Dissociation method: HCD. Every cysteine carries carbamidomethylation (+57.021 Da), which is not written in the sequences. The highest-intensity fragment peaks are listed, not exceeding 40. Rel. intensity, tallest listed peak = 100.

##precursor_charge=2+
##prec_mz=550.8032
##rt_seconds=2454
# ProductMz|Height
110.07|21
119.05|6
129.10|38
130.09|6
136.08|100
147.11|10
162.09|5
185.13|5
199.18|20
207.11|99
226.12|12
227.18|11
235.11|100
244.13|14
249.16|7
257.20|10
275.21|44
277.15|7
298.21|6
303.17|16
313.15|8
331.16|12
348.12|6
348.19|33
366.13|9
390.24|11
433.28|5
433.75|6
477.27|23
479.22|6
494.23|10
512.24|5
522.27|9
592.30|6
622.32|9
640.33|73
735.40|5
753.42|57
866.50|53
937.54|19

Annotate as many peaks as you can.
147.11 (y1), 275.21 (y2), 390.24 (y3), 477.27 (y4), 640.33 (y5), 753.42 (y6), 866.50 (y7), 433.75 (y7 2+), 937.54 (y8), 235.11 (b2), 348.19 (b3), 129.10 (y1-H2O), 130.09 (y1-NH3), 257.20 (y2-H2O), 622.32 (y5-H2O), 735.40 (y6-H2O), 207.11 (a2), 185.13 (internal-AL), 199.18 (internal-LL-CO), 227.18 (internal-LL), 244.13 (internal-DK), 249.16 (internal-LY-CO), 277.15 (internal-LY), 298.21 (internal-ALL), 313.15 (internal-SDK-H2O), 331.16 (internal-SDK), 366.13 (internal-YSD), 479.22 (internal-LYSD), 494.23 (internal-YSDK), 136.08 (imm(Y))

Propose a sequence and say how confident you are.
{"YALLYSDKK": "confident"}

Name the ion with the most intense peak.
The ion b2 gives the peak at m/z 235.11; it corresponds to the first 2 residues (YA), charge 1+.